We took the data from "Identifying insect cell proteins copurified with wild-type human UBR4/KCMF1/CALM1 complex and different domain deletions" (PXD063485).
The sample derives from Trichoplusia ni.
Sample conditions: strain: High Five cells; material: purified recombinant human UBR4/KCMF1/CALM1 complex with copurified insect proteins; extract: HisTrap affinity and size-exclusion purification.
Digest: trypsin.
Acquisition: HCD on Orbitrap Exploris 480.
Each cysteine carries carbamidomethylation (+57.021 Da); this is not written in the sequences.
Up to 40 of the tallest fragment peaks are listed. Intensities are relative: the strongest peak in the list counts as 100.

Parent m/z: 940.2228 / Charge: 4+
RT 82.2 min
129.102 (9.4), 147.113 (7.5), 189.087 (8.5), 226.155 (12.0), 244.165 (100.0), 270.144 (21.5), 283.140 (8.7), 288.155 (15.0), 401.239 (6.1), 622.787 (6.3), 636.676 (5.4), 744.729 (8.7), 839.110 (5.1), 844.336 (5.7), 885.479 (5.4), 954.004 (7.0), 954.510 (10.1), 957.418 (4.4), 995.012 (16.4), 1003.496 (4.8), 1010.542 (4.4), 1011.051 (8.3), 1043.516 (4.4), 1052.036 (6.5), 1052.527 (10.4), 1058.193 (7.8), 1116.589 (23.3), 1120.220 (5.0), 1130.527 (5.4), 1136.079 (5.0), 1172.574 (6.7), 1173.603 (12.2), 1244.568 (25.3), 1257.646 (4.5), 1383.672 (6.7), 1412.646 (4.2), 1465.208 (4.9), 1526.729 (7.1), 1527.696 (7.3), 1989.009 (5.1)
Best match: TSVIWYHNENPANPDIHNTVRATLNGNVSLADPK (highly likely)
Elemental formula: C164H253N49O53; Monoisotopic mass: 3756.8608 Da; Error: +0.3 ppm; Neutral mass: 3756.862 Da
Matched peaks: 147.113 -> y1; 244.165 -> y2; 885.479 -> y17 2+; 954.004 -> y18 2+; 1010.542 -> y19 2+; 1116.589 -> y21 2+; 744.729 -> y21 3+; 1173.603 -> y22 2+; 1257.646 -> y24 2+; 1003.496 -> y28 3+; 189.087 -> b2; 288.155 -> b3; 401.239 -> b4; 1130.527 -> b9; 1244.568 -> b10; 622.787 -> b10 2+; 1412.646 -> b12; 1043.516 -> b28 3+; 129.102 -> y1-H2O; 226.155 -> y2-H2O; 270.144 -> b3-H2O; 283.140 -> int NPA; 954.510 -> y18 2+ 13C; 1011.051 -> y19 2+ 13C